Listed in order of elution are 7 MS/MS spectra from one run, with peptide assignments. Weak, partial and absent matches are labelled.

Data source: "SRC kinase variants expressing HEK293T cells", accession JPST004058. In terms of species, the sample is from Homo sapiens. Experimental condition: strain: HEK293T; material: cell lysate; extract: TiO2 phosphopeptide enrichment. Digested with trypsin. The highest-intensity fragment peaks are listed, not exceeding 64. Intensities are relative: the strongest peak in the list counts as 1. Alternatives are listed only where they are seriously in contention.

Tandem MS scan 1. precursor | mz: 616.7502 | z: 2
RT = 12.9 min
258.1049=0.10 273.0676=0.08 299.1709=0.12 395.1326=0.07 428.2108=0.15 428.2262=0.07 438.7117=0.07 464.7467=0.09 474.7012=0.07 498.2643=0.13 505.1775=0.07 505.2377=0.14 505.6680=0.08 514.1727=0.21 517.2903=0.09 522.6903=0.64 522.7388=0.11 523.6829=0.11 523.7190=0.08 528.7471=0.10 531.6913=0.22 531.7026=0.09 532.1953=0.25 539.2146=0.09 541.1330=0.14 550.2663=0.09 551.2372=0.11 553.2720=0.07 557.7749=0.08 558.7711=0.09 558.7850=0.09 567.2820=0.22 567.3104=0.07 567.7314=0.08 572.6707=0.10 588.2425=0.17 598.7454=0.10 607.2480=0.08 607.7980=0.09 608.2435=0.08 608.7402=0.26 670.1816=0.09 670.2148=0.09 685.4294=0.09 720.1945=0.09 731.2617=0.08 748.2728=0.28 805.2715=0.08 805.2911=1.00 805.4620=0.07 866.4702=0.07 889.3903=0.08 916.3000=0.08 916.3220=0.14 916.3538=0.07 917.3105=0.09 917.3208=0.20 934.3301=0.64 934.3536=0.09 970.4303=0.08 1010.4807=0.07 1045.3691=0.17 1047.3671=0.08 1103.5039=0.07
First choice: GLQEGY(ph)ENSR, 0.99
Peak assignments: b3 = 299.1709, b4 = 428.2108, y4 = 505.2377, y8-H2O++ = 522.6903, y8++ = 531.7026, y9++ = 588.2425, precursor-NH3++ = 608.2435, y5 = 748.2728, y6 = 805.2911, y7-H2O = 916.3220, y7-NH3 = 917.3105, y7 = 934.3301, y8-NH3 = 1045.3691

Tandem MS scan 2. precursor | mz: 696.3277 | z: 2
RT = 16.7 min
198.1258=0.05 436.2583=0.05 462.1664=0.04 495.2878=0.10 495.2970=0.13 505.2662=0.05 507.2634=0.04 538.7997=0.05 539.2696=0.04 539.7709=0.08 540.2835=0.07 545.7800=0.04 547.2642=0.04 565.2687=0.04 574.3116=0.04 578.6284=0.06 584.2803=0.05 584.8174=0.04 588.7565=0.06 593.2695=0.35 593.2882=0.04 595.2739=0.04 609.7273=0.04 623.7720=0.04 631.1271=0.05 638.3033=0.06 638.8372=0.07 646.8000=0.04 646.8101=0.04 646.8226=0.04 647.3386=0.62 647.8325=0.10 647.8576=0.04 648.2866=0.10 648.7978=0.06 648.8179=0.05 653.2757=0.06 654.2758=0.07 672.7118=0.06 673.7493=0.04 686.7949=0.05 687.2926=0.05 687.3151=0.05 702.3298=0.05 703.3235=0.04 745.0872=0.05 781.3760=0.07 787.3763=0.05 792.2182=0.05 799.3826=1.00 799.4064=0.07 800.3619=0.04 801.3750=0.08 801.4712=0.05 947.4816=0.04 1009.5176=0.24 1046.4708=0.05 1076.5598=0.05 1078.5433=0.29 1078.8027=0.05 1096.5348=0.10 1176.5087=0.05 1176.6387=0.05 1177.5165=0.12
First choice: SKS(ph)PLPPEEEAK, 0.98
Peak assignments: b2-H2O = 198.1258, b5-H3PO4 = 495.2970, y9++ = 505.2662, y10-H3PO4++ = 539.7709, y10++ = 588.7565, b5 = 593.2695, precursor-H3PO4++ = 647.3386, internal-PPEEEA = 653.2757, precursor-H2O++ = 687.3151, y6 = 702.3298, y7-H2O = 781.3760, b7 = 787.3763, y7 = 799.3826, b9-H3PO4 = 947.4816, y9 = 1009.5176, y10-H3PO4 = 1078.5433, y10 = 1176.5087

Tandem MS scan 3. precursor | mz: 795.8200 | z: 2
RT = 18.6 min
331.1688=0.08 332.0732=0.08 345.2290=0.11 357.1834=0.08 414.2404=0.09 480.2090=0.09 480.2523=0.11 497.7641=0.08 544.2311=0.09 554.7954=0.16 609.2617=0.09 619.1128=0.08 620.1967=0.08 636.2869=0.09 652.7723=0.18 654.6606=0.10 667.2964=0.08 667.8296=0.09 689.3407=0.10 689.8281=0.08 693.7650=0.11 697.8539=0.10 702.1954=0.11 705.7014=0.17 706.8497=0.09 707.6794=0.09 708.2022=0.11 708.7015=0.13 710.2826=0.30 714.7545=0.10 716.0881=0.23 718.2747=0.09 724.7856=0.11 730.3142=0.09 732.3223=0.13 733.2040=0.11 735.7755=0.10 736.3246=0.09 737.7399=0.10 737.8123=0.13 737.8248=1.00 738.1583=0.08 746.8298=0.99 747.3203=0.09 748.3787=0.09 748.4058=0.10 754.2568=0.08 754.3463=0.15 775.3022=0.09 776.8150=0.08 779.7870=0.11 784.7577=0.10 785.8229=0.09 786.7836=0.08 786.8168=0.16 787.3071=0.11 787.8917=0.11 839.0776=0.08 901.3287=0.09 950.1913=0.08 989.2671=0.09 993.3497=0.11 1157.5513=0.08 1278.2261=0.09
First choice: GNDPLTSS(ph)PGRS(ph)SR, 0.30 or GNDPLTSS(ph)PGRSS(ph)R, 0.25 or GNDPLTS(ph)SPGRS(ph)SR, 0.10 or GNDPLTS(ph)SPGRSS(ph)R, 0.10
Same sequence; the site is what is uncertain.
Peak assignments, assuming the first: y3-H3PO4 = 331.1688, b5-NH3 = 480.2090, y11++ = 652.7723, b7-H2O = 667.2964, y12++ = 710.2826, precursor-H3PO4++ = 746.8298, b8-H3PO4 = 754.3463, precursor-H2O++ = 786.8168, precursor-NH3++ = 787.3071, y8 = 993.3497

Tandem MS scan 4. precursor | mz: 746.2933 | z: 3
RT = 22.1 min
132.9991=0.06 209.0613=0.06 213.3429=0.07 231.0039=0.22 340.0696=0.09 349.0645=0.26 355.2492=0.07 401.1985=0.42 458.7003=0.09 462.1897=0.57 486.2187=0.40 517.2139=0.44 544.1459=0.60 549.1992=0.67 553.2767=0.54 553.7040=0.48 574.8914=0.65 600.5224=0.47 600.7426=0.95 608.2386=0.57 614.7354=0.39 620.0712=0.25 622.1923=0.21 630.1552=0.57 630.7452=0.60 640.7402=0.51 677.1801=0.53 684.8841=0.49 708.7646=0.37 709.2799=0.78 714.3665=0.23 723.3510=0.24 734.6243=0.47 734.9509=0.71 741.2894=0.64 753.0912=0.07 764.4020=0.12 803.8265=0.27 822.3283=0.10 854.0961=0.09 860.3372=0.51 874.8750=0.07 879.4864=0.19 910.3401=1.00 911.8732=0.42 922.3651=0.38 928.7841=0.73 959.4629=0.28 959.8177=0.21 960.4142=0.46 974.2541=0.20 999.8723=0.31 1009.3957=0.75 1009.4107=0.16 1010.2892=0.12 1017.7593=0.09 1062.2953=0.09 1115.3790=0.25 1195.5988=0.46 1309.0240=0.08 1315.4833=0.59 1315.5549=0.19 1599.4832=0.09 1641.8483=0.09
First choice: DSTSQHDDDNISTTS(ph)GFSSR, 0.55 or DSTSQHDDDNISTT(ph)SGFSSR, 0.25
Same sequence; the site is what is uncertain.
Peak assignments, assuming the first: b10-H2O++ = 549.1992, y5 = 553.2767, b11++ = 614.7354, y7-H3PO4 = 723.3510, b16-H3PO4++ = 822.3283, y16-H3PO4++ = 874.8750, y8 = 922.3651, y9 = 1009.3957, b10 = 1115.3790, b12 = 1315.4833

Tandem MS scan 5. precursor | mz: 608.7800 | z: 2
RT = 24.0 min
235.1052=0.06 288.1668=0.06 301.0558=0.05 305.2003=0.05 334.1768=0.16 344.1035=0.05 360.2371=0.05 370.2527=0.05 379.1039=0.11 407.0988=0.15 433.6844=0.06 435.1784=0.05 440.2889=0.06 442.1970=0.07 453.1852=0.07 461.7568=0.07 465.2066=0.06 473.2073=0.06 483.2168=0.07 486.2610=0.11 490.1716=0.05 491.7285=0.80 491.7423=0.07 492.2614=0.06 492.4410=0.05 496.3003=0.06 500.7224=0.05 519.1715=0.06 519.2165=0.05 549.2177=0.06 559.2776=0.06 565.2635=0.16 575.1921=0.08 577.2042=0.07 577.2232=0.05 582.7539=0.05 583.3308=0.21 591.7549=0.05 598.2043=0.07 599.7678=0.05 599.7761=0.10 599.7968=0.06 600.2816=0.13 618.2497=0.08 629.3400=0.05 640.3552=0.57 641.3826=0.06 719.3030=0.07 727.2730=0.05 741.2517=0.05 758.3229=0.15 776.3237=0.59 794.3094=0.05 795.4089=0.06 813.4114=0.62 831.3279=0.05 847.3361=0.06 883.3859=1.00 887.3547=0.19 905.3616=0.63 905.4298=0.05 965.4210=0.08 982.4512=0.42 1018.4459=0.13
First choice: SFVY(ph)GSHLAR, 0.99
Peak assignments: b2 = 235.1052, internal-Y(ph)G = 301.0558, b3 = 334.1768, y7-NH3++ = 433.6844, y7++ = 442.1970, y8-NH3++ = 483.2168, internal-FVY(ph) = 490.1716, y8++ = 491.7285, y4 = 496.3003, y9++ = 565.2635, b4 = 577.2042, y5 = 583.3308, precursor-H2O++ = 599.7761, precursor-H2O++ isotope = 600.2816, y6 = 640.3552, y7 = 883.3859, y8-NH3 = 965.4210, y8 = 982.4512

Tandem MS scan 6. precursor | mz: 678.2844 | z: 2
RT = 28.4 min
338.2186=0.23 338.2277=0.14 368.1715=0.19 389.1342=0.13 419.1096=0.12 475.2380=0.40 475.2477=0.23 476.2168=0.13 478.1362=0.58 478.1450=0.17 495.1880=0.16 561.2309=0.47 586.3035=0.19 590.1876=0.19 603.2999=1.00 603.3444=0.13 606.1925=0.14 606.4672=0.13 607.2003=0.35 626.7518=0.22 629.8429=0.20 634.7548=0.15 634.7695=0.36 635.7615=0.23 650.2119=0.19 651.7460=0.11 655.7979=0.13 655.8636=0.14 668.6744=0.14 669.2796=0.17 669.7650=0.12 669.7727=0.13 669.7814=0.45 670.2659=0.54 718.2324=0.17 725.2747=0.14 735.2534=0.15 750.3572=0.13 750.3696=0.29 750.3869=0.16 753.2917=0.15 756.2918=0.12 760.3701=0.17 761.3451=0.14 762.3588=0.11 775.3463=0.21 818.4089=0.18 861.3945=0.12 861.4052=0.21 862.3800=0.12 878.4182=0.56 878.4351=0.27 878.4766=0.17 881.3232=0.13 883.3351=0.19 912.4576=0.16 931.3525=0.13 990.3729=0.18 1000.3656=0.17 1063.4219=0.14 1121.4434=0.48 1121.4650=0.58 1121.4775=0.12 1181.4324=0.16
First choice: SFY(ph)QFQHYR, 0.99
Peak assignments: y3 = 475.2380, b3 = 478.1362, y7++ = 561.2309, y4 = 603.2999, b4 = 606.1925, y8++ = 634.7695, precursor-H2O++ = 669.2796, precursor-NH3++ = 669.7650, b5-H2O = 735.2534, y5 = 750.3696, y6-NH3 = 861.4052, y6 = 878.4351, b6 = 881.3232, b7-H2O = 1000.3656, y7 = 1121.4650, b8 = 1181.4324

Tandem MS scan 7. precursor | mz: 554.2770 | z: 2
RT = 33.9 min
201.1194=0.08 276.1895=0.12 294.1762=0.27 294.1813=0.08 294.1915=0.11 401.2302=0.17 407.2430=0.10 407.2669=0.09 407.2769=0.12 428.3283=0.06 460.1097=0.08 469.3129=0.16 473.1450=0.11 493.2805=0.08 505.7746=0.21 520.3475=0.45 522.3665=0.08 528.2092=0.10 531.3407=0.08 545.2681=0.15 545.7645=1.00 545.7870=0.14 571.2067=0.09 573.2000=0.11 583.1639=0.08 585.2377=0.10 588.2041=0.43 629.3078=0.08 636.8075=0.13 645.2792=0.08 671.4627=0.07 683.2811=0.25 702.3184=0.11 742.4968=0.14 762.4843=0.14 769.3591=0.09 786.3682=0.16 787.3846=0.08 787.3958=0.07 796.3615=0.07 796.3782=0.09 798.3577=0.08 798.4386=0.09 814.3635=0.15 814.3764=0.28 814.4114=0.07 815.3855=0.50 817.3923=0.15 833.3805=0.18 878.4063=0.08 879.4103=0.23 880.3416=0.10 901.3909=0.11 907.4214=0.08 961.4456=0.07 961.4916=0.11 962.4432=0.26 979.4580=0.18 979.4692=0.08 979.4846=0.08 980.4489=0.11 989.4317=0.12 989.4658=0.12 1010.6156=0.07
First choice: KTY(ph)DLLFK, 0.99
Peak assignments: y2 = 294.1813, y3 = 407.2669, internal-TY(ph)D = 460.1097, y4 = 520.3475, precursor-H2O++ = 545.2681, precursor-NH3++ = 545.7645, internal-TY(ph)DL = 573.2000, b4 = 588.2041, b5-H2O = 683.2811, b6-H2O = 796.3615, b6 = 814.3764, y6 = 878.4063, b7 = 961.4456, y7 = 979.4580